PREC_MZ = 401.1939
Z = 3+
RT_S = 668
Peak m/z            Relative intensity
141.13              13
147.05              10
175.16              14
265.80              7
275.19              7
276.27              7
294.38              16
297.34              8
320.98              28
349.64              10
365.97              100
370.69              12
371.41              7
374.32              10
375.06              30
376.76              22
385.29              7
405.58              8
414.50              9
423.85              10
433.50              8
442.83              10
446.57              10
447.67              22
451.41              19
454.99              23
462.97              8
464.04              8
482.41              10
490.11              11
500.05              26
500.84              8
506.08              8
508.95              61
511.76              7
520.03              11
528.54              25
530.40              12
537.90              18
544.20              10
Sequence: (+57.02)-KDNEQHVFK - likely; alternatively K(+57.02)DNEQHVFK - unlikely
Protein: Complement factor B (CFB, P00751)
Protein's organism: Homo sapiens
Precursor neutral mass: 1200.560 Da
Assignments for the leading candidate: y1 147.05; y4^2 265.80; y2 294.38; y6-H2O^2 385.29; b6^2 405.58; y7^2 451.41; b7^2 454.99; y8^2 508.95; b8^2 528.54; y4 530.40; b4 544.20

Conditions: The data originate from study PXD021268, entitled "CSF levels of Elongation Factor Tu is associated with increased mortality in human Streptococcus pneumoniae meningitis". The sample analysed here came from Homo sapiens. Digestion enzyme: trypsin. Mass spectrometer: LTQ Orbitrap. Fragmentation method: CID. Expect fragment mass errors of up to 0.5 m/z.